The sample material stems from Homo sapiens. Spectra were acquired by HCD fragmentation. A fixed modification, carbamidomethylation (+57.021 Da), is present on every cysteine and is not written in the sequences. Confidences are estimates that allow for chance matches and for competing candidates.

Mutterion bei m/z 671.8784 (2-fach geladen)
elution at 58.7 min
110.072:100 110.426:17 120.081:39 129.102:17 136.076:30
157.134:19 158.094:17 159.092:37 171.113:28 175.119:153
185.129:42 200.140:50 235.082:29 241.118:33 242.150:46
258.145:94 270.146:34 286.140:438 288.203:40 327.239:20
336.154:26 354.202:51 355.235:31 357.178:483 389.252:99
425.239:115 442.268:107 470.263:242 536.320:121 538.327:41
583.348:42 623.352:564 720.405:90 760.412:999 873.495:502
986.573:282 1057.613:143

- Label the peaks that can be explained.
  [(110.072, "imm(H)"), (120.081, "imm(F)"), (157.134, "int(LA-CO)"), (158.094, "y1-NH3"), (171.113, "int(GL)"), (175.119, "y1"), (185.129, "int(LA)"), (242.150, "int(GLA)"), (258.145, "a3"), (286.140, "b3"), (288.203, "y2"), (336.154, "int(SFT)"), (355.235, "int(GLAL)"), (357.178, "b4"), (389.252, "y3"), (442.268, "a5"), (470.263, "b5"), (536.320, "y4"), (583.348, "b6"), (623.352, "y5"), (720.405, "b7"), (760.412, "y6"), (873.495, "y7"), (986.573, "y8"), (1057.613, "y9")]

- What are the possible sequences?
    DGLALLHSFTIR [0.99]